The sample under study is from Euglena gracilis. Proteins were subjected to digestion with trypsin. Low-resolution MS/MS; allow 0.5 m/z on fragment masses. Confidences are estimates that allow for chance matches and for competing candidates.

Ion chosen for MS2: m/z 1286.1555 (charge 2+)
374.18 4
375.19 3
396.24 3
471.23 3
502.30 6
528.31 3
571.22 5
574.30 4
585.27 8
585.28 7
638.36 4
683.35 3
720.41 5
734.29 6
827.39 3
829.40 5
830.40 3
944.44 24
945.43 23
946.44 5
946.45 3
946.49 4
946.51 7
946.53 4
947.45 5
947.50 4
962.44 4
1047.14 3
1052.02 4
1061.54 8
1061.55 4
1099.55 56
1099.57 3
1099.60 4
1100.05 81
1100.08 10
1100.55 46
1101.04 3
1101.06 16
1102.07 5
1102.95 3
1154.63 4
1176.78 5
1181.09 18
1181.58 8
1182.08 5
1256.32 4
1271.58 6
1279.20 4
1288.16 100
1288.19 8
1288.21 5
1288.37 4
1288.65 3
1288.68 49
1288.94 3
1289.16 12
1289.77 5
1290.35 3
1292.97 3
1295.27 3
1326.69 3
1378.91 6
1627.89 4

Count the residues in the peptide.
Number of residues: 24.

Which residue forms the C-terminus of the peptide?
Lysine, i.e. K.

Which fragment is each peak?
| m/z | ion |
|---|---|
| 502.30 | y4 |
| 720.41 | y6 |
| 946.51 | y8 |
| 1061.54 | y9 |
| 1627.89 | y15 |
| 1100.05 | y21(2+) |
| 1181.09 | y22(2+) |
| 374.18 | b3 |
| 471.23 | b4 |
| 528.31 | b5 |
| 585.27 | b6 |
| 829.40 | b8 |
| 944.44 | b9 |
| 1154.63 | b11 |

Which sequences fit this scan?
1) PLYPGGPFDPLGLADDPEAFLELK | secure, 98%

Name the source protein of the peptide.
Light harvesting chlorophyll a /b binding protein of PSII (LHCPII, Q39725), residues 38 to 61.

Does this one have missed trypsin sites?
No, none.

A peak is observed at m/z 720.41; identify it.
m/z 720.41 is due to y6, that is, the last 6 residues (AFLELK), charge 1+.

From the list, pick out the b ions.
b3, b4, b5, b6, b8, b9 and b11.